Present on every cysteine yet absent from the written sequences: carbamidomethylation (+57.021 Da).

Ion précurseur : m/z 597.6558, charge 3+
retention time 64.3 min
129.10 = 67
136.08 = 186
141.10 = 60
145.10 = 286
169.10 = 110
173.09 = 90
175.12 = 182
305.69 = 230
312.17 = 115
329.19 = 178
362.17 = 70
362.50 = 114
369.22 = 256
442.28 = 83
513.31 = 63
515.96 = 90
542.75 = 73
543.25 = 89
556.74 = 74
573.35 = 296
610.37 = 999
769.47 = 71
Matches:
#1 TAGPQQK(gg)NLEPALPGR (0.90)
Mods: a diglycine remnant of ubiquitin on K7 | Molecular formula: C76H127N25O25 | Theoretical neutral mass: 1789.9435 Da | Precursor mass error: +1.2 ppm | Explained intensity: 63% | Source protein: Mortality factor 4-like protein 2 (MORF4L2, Q15014) | Precursor neutral mass: 1789.946 Da | Stretches of unproven order: T1-A2, G3-E10, P14-G15
Matched peaks: 141.10 [PA-CO internal]; 145.10 [a2+]; 169.10 [PA internal]; 173.09 [b2+]; 175.12 [y1+]; 305.69 [y6++]; 312.17 [y3-NH3+]; 329.19 [y3+]; 442.28 [y4+]; 513.31 [y5+]; 610.37 [y6+]

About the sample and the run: Sample: Homo sapiens. Experimental condition: strain: HCT116; material: cells; health: colon carcinoma; treatment: untreated; dose: 0 M; time: 0 min; extract: di-Gly peptide enrichment of TUBE-captured ubiquitylated proteins. Digestion was done with trypsin. Instrument for these spectra: Q Exactive.